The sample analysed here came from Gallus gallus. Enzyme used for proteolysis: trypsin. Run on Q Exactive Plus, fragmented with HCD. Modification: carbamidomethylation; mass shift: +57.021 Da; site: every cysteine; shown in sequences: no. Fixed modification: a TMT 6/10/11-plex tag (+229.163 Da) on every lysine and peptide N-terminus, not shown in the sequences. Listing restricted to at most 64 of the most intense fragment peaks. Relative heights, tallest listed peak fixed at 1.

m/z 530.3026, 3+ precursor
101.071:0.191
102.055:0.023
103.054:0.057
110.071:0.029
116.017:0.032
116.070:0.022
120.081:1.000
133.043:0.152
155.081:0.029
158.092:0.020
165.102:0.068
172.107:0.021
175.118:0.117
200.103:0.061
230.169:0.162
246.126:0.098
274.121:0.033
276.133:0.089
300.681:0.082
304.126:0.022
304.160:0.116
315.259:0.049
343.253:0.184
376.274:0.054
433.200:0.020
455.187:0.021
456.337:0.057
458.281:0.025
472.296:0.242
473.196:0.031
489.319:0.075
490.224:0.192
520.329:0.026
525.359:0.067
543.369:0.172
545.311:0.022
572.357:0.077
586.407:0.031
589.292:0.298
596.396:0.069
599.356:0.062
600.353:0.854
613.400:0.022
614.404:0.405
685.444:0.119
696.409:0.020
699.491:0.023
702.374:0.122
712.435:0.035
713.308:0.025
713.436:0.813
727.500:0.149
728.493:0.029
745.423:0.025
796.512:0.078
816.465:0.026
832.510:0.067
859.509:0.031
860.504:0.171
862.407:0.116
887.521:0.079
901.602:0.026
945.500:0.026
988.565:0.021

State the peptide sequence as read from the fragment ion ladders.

Converting the precursor at m/z 530.3026 (3+) to neutral mass gives 1587.886 Da.

The y ions, taken from the C-terminus, build up from water plus a proton (19.018):
y1 175.118: +156.100 = R
y2 304.160: +129.042 = E
y3 433.200: +129.040 = E
y4 490.224: +57.024 = G
y5 589.292: +99.068 = V
y6 702.374: +113.082 = L/I
y7 862.407: +160.033 = C(+57.02)
Spacing between the final y ion and MH+: 726.49 = an unassigned stretch

b series, N-terminal residue first, counted from a proton (1.007):
b1 343.253: +342.246 = L/I with the terminal +229.16
b2 456.337: +113.084 = L/I
b3 543.369: +87.032 = S
b4 614.404: +71.035 = A
b6 887.521: +273.117 = possibly C(+57.02) + L/I, or S + W

From b 614.404, y 862.407 and the neutral mass: 113.09 = L/I

ILSAICIVGEER, calculated mass 1587.886 Da, is the peptide that was matched. The masses do not tell L from I, so that choice is not read from the ladders.

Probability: 0.99
Peaks accounted for: 102.06 -> imm. E, 133.04 -> imm. C(cam), 158.09 -> y1-NH3, 175.12 -> y1, 230.17 -> tag ion, 304.16 -> y2, 315.26 -> a1, 343.25 -> b1, 433.20 -> y3, 456.34 -> b2, 473.20 -> y4-NH3, 490.22 -> y4, 525.36 -> b3-H2O, 543.37 -> b3, 586.41 -> a4, 589.29 -> y5, 596.40 -> b4-H2O, 614.40 -> b4, 702.37 -> y6, 862.41 -> y7, 887.52 -> b6